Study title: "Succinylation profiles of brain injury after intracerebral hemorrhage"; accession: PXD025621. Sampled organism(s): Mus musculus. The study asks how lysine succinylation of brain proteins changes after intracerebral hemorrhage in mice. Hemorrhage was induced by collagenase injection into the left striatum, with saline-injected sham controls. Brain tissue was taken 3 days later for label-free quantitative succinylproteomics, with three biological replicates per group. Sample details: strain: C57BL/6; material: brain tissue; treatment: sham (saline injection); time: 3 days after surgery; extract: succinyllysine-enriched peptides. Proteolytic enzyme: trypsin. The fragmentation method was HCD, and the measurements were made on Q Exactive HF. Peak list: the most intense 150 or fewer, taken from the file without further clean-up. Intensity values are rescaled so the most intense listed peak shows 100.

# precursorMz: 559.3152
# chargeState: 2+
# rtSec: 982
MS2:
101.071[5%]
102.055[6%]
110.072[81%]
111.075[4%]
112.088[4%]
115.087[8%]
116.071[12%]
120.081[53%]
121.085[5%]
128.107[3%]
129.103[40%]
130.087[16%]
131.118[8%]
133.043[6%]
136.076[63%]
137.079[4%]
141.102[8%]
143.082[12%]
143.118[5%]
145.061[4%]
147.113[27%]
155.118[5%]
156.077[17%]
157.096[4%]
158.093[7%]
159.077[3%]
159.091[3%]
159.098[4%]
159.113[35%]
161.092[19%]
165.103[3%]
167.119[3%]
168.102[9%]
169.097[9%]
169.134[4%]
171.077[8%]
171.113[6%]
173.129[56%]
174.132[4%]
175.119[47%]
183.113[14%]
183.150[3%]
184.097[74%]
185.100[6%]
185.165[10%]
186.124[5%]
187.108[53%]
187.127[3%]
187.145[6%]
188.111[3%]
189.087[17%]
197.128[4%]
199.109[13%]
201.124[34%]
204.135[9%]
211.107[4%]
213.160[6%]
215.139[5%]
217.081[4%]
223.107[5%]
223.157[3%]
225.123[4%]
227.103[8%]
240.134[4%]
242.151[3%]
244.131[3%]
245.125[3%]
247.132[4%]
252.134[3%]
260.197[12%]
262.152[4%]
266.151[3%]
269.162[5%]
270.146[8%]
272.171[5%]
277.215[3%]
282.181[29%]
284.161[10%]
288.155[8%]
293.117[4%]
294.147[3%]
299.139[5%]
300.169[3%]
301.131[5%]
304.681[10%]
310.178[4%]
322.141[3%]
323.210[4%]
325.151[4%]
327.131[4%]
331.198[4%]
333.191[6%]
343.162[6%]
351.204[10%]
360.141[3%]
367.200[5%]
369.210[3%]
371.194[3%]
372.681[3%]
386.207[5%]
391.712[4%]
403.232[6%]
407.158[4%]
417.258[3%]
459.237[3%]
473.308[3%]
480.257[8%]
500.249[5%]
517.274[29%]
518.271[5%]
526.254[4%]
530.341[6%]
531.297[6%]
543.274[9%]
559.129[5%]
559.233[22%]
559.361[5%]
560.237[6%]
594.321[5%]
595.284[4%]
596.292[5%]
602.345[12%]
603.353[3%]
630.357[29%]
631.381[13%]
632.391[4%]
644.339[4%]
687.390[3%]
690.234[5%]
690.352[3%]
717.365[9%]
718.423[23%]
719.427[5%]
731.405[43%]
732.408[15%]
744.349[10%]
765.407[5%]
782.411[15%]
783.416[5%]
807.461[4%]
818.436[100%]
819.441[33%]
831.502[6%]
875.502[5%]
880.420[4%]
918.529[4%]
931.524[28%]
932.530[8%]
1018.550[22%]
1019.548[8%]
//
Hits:
* VSISTLNK[Succinyl]R [99%]
Modifications: succinylation on K8
Calculated monoisotopic mass: 1116.6139 Da
Share of listed intensity explained: 32%
Bonds covered: 8 of 8
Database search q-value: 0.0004
Species: Mus musculus
Observed mass: 1116.616 Da
Residues the ladder does not order: none
Identified fragments: 818.436 (y6), 187.108 (b2), 175.119 (y1), 731.405 (y5), 159.113 (a2), 819.441 (y6 13C), 282.181 (b3-H2O), 630.357 (y4), 517.274 (y3), 931.524 (y7), 1018.550 (y8), 732.408 (y5 13C), 169.097 (b2-H2O), 932.530 (y7 13C), 270.146 (int. SIS-H2O), 1019.548 (y8 13C), 288.155 (int. SIS), 158.093 (y1-NH3), 403.232 (y2), 386.207 (y2-NH3), 500.249 (y3-NH3), 112.088 (imm. R-NH3), 369.210 (b4-H2O), 188.111 (b2 13C)